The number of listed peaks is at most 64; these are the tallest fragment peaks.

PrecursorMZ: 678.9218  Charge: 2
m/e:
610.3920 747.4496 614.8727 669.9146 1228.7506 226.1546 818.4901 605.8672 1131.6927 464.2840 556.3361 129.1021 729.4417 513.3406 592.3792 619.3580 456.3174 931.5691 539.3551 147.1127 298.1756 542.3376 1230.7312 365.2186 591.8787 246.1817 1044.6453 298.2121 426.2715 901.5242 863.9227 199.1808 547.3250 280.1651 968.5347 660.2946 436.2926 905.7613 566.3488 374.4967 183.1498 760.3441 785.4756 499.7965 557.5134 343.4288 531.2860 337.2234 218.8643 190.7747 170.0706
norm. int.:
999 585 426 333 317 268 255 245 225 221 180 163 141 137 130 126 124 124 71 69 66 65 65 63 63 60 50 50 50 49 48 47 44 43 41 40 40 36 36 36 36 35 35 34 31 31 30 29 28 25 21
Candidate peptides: {"KPSLLAHPGPLVK": 0.99}
Neutral mass: 1355.829 Da
Fragment ions: {"610.39": "b6", "747.45": "b7", "614.87": "y12^2+", "669.91": "precursor-18^2+", "1228.75": "y12", "226.15": "b2", "818.49": "y8", "605.87": "b12^2+", "1131.69": "y11", "464.28": "PGPLV internal", "556.34": "b11^2+", "129.10": "y1-18", "729.44": "b7-18", "513.34": "y5", "592.38": "b6-18", "619.36": "PSLLAH internal", "456.32": "y4", "931.57": "y9", "539.36": "b5", "147.11": "y1", "298.18": "PSL internal", "365.22": "b7-18^2+", "246.18": "y2", "1044.65": "y10", "298.21": "LLA internal", "426.27": "b4", "901.52": "b9", "547.33": "b11-18^2+", "280.17": "PSL-18 internal", "566.35": "y11^2+", "499.80": "b10^2+"}

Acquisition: This sample is of Homo sapiens origin. For digestion, trypsin was used. The peptide ions were fragmented by HCD.